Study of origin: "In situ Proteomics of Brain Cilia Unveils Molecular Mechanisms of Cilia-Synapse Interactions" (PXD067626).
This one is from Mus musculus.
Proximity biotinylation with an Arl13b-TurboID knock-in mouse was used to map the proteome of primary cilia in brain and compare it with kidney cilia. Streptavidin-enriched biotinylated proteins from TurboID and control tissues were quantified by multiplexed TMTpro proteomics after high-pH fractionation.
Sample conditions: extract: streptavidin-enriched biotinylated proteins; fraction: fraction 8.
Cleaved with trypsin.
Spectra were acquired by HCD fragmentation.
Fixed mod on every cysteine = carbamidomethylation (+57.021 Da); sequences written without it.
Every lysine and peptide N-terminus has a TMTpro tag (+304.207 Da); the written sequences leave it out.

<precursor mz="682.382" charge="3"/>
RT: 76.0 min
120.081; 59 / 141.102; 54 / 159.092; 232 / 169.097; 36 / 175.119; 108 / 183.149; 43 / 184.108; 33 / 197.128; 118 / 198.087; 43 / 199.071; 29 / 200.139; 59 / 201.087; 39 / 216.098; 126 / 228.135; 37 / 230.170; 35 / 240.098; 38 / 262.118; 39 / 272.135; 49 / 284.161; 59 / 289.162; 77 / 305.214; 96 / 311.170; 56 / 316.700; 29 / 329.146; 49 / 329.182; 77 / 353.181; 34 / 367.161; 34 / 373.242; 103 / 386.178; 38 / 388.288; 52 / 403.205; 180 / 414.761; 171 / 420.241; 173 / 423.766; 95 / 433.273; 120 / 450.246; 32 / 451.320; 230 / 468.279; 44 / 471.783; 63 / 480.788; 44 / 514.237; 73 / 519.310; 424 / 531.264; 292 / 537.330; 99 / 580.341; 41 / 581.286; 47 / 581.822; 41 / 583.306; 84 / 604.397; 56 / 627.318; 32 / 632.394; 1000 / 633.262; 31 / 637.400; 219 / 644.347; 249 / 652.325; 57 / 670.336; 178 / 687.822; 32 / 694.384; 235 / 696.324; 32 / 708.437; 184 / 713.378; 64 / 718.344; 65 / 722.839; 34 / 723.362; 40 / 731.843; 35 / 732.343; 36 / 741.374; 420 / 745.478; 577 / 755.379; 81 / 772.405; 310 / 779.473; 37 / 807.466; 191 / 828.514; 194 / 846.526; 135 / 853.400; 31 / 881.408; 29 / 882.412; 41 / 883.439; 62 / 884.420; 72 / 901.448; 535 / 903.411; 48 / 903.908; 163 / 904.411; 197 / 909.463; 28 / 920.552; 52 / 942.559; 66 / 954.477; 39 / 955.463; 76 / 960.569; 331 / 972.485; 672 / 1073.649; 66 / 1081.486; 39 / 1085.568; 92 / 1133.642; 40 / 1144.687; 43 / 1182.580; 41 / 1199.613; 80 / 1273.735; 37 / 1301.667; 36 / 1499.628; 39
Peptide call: DVILTNLAEQLQNNR, very strong
Elemental formula: C81[13C]7H150N24[15N]2O29; Intensity explained: 59%; Bonds covered: 14 of 14; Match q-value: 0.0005; Protein: HECT domain E3 ubiquitin protein ligase 4 (Hectd4, E9Q2E4); Observed mass: 2044.124 Da; Order taken from the database: none
Peaks accounted for: 175.119: y1; 289.162: y2; 403.205: y3; 531.264: y4; 644.347: y5; 772.405: y6; 901.448: y7; 972.485: y8; 1085.568: y9; 1199.613: y10; 420.241: b1; 519.310: b2; 632.394: b3; 745.478: b4; 846.526: b5; 960.569: b6; 1073.649: b7; 1144.687: b8; 1273.735: b9; 272.135: y2-17; 386.178: y3-17; 514.237: y4-17; 627.318: y5-17; 755.379: y6-17; 883.439: y7-18; 884.420: y7-17; 954.477: y8-18; 955.463: y8-17; 1182.580: y10-17; 828.514: b5-18; 942.559: b6-18; 604.397: a3; 198.087: internal-TN-18; 200.139: internal-NL-28; 201.087: internal-AE; 216.098: internal-TN; 228.135: internal-NL; 311.170: internal-LTN-18; 329.146: internal-AEQ; 329.182: internal-LTN; 305.214: tag ion